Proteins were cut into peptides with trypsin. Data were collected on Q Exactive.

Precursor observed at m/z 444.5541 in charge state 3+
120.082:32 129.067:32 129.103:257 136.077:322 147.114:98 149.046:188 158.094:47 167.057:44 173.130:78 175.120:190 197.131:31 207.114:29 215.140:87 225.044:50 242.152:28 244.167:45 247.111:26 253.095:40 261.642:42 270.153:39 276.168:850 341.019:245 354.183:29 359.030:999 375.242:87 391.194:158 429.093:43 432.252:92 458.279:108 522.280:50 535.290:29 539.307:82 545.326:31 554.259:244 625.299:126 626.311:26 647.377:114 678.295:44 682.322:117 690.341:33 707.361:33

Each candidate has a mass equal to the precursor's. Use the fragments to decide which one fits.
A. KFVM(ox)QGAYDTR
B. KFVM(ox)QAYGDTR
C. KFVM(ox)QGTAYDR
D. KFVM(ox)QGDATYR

Choice A, KFVM(ox)QGAYDTR. Per candidate, the matched b and y ions number 11 for A, 7 for B, 9 for C and 9 for D.

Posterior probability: 0.99
Annotated peaks:
120.082  imm(F)
129.067  int. GA
136.077  imm(Y)
158.094  y1-17
175.120  y1
247.111  int. VM(ox)
261.642  b4^2+
276.168  b2
354.183  b6^2+
375.242  b3
391.194  y3
458.279  b4-64
522.280  b4
554.259  y4
625.299  y5
682.322  y6
690.341  b6-17
707.361  b6